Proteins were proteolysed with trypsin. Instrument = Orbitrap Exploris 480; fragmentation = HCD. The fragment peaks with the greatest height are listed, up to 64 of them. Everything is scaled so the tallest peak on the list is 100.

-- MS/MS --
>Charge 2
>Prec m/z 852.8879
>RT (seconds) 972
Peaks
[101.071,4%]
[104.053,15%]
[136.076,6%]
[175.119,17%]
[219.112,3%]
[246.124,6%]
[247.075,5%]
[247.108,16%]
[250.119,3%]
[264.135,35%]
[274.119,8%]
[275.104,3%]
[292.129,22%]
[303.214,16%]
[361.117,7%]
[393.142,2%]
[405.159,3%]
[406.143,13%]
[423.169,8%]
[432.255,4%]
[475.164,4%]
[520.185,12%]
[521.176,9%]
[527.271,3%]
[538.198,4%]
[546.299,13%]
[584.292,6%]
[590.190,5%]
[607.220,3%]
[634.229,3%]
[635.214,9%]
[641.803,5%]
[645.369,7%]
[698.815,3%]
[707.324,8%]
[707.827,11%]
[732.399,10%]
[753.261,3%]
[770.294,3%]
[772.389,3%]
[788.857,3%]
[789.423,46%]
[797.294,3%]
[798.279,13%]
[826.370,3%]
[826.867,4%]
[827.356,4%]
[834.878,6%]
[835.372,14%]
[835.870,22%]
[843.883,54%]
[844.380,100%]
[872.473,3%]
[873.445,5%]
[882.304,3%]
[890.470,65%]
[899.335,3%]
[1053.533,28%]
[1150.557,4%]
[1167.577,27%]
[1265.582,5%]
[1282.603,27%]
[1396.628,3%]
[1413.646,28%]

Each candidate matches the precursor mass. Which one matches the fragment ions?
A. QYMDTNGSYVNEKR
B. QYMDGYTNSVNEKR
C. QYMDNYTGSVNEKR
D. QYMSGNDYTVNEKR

The answer is C, QYMDNYTGSVNEKR.

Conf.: 0.99
Peak annotations:
a1 101.071
imm M 104.053
imm Y 136.076
y1 175.119
internal MD 247.075
a2 264.135
b2-H2O 274.119
b2-NH3 275.104
b2 292.129
y2 303.214
internal MDN 361.117
internal DNY 393.142
b3-H2O 405.159
b3-NH3 406.143
b3 423.169
y3 432.255
b4-H2O 520.185
y9(2+) 527.271
b4 538.198
y4 546.299
y10(2+) 584.292
b5-H2O 634.229
b5-NH3 635.214
y11(2+) 641.803
y5 645.369
y12-NH3(2+) 698.815
y12(2+) 707.324
y12(2+) iso1 707.827
y6 732.399
y7-NH3 772.389
y13(2+) 788.857
y7 789.423
b6-H2O 797.294
b6-NH3 798.279
precursor-H2O(2+) 843.883
precursor-NH3(2+) 844.380
y8-NH3 873.445
y8 890.470
y9 1053.533
y10-NH3 1150.557
y10 1167.577
y11-NH3 1265.582
y11 1282.603
y12-NH3 1396.628
y12 1413.646